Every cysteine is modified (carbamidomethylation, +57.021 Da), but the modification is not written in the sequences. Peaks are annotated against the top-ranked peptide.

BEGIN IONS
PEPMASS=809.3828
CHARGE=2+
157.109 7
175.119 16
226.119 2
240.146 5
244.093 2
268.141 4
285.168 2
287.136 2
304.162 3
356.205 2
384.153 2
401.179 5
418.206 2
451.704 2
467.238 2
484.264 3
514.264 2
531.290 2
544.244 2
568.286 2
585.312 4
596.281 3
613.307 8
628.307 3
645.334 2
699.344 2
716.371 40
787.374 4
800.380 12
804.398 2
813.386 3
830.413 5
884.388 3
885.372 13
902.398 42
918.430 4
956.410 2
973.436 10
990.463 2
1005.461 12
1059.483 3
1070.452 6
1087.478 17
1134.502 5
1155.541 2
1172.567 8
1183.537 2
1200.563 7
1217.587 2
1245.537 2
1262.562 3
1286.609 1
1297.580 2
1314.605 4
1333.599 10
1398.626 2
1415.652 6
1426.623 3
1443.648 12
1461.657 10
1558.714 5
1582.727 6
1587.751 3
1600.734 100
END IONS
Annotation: 157.109 (y1-H2O); 175.119 (y1); 244.093 (internal-NE); 268.141 (b2-NH3); 285.168 (b2); 287.136 (y2-NH3); 304.162 (y2); 356.205 (b3); 401.179 (y3-NH3); 418.206 (y3); 451.704 (b8²⁺); 467.238 (b4-NH3); 484.264 (b4); 514.264 (y4-NH3); 531.290 (y4); 544.244 (b10²⁺); 585.312 (a5); 596.281 (b5-NH3); 613.307 (b5); 628.307 (y5-NH3); 645.334 (y5); 699.344 (y6-NH3); 716.371 (y6); 787.374 (b7); 800.380 (prec-H2O²⁺); 813.386 (y7-H2O); 884.388 (b8-H2O); 885.372 (b8-NH3); 902.398 (b8); 918.430 (y8); 956.410 (b9-NH3); 973.436 (b9); 1005.461 (y9); 1059.483 (a10); 1070.452 (b10-NH3); 1087.478 (b10); 1134.502 (y10); 1172.567 (a11); 1183.537 (b11-NH3); 1200.563 (b11); 1245.537 (y11-NH3); 1262.562 (y11); 1286.609 (a12); 1297.580 (b12-NH3); 1314.605 (b12); 1333.599 (y12); 1415.652 (a13); 1426.623 (b13-NH3); 1443.648 (b13); 1461.657 (y13)
Rank 1: RQAQESSDANLNER [secure, 99%]
PTMs: none; Calculated monoisotopic mass: 1616.7503 Da; Taxon: Caenorhabditis elegans; Neutral mass: 1616.751 Da; Specificity: one end was not made by the enzyme; Residues the ladder does not order: none

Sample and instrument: The sample originates from Caenorhabditis elegans. Sample details: strain: syp-4::ha(ie29); gfp::cosa-1(meIs8); genotype: HA-tagged SYP-4, GFP-tagged COSA-1; material: meiotic nuclei from germline; time: young adult (48 hours after L1); medium: peptone-enriched nematode growth medium with E. coli OP50; treatment: bait: anti-HA antibody (SYP-4::HA); extract: anti-HA immunoprecipitation, in-gel digestion. Enzyme used for proteolysis: chymotrypsin.